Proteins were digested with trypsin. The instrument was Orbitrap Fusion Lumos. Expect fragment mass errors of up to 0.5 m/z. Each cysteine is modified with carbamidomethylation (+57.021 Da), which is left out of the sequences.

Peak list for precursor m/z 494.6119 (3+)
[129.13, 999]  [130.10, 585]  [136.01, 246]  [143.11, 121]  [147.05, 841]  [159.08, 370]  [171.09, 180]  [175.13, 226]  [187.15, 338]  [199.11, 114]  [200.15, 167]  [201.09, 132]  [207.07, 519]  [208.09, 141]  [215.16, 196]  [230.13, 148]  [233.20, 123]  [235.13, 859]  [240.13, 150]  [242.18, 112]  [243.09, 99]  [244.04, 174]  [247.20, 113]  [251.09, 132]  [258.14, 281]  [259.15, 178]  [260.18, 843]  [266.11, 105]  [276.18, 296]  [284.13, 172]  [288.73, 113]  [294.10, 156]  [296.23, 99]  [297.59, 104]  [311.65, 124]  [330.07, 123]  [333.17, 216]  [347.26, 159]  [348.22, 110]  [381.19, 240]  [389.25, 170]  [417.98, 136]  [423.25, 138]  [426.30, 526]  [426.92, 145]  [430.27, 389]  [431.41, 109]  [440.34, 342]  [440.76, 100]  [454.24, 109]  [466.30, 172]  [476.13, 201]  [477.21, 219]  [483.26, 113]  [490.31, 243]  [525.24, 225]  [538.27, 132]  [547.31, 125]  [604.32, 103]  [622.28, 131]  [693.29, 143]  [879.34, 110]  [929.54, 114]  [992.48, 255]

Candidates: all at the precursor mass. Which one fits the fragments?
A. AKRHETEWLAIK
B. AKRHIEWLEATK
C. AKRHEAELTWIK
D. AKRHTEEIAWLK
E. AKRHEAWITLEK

E, that is, AKRHEAWITLEK.

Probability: 0.99
Assignments:
y(1)-H2O: 129.13
y(1): 147.05
immonium W: 159.08
b(2): 200.15
b(4)^2+: 247.20
y(2)-H2O: 258.14
y(2): 276.18
b(5)^2+: 311.65
b(6)^2+: 347.26
y(3): 389.25
b(7)^2+: 440.34
y(4): 490.31
b(9)^2+: 547.31
b(5)-H2O or b(10)^2+: 604.32
b(5): 622.28
b(6): 693.29
b(7): 879.34
b(8): 992.48